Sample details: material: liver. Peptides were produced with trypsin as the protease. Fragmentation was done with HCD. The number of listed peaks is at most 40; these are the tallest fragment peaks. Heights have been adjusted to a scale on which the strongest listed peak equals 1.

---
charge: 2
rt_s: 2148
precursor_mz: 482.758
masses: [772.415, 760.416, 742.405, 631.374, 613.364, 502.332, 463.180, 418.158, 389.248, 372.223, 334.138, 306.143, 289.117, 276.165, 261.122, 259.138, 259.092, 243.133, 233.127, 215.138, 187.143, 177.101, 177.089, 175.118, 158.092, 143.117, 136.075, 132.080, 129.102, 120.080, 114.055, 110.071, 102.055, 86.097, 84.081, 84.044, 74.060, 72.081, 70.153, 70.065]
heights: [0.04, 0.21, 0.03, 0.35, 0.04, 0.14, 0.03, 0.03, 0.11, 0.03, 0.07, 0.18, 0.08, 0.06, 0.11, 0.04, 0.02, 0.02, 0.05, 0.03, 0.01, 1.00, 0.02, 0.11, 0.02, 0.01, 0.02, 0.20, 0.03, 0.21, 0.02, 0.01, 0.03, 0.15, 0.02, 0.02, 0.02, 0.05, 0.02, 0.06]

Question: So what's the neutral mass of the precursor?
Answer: 963.501 Da, from (m/z − 1.00728) × 2.

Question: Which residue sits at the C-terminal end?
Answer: R, that is, arginine.

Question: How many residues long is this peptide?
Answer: Residue count: 7.

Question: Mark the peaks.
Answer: y1 +R at 175.118; y2 +T at 276.165; y3 +L at 389.248; y4 +I at 502.332; y5 +E at 631.374; y6 +E at 760.416; b2 +(cam)-FE at 334.138; b3 +E at 463.180; y1-NH3 at 158.092; y2-NH3 at 259.138; y3-NH3 at 372.223; y5-H2O at 613.364; y6-H2O at 742.405; a1 at 177.101; a2 at 306.143; internal LT-CO at 187.143; internal LT at 215.138; internal EI at 243.133; internal EE at 259.092; Imm-T at 74.060; Imm-E-H2O at 84.044; Imm-L/I at 86.097; Imm-E at 102.055; Imm-F at 120.080

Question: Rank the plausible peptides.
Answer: (cam)-FEEILTR
Conf.: high

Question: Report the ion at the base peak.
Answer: The signal at m/z 177.101 corresponds to a1, namely the first residue (F), charge 1+, minus CO.

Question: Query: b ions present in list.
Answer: b2 and b3.